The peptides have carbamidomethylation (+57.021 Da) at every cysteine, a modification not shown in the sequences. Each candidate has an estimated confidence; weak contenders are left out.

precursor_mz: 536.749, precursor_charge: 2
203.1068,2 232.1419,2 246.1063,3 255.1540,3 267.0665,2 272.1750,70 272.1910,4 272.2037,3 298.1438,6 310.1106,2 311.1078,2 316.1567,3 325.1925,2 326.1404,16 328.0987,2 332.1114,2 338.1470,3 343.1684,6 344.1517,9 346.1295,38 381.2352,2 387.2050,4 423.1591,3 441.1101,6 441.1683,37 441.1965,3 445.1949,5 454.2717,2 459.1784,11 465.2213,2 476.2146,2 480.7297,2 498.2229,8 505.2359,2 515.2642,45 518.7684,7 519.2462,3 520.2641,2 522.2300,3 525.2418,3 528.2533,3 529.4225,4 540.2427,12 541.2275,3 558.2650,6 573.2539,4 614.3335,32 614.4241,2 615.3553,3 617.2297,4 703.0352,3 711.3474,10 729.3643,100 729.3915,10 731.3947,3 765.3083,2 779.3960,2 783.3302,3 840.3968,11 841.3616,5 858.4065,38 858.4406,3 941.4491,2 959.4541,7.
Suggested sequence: [+42.0106]-ATEDVQDPR
Estimated probability: 0.99
Next best: none found
Elemental formula: C43H69N13O19
Monoisotopic mass: 1071.4833 Da
Share of listed intensity explained: 75%
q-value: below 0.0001
Precursor neutral mass: 1071.483 Da
Matched peaks: y2 = 272.1750, a3 = 316.1567, b3-H2O = 326.1404, internal-DVQ = 343.1684, b3 = 344.1517, internal-TED = 346.1295, y3 = 387.2050, b4-H2O = 441.1683, b4 = 459.1784, y4 = 515.2642, b5-H2O = 540.2427, y5 = 614.3335, y6-H2O = 711.3474, y6 = 729.3643, b7-H2O = 783.3302, y7-H2O = 840.3968, y7 = 858.4065, y8-H2O = 941.4491, y8 = 959.4541

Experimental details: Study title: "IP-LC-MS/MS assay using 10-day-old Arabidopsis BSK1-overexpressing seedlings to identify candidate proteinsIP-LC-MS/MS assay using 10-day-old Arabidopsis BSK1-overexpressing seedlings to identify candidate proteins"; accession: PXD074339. Sample from Arabidopsis thaliana. Sample conditions: material: seedlings; time: 10 days; extract: anti-GFP immunoprecipitation. The peptides result from digestion with trypsin. The fragmentation method was CID, and the measurements were made on timsTOF Pro.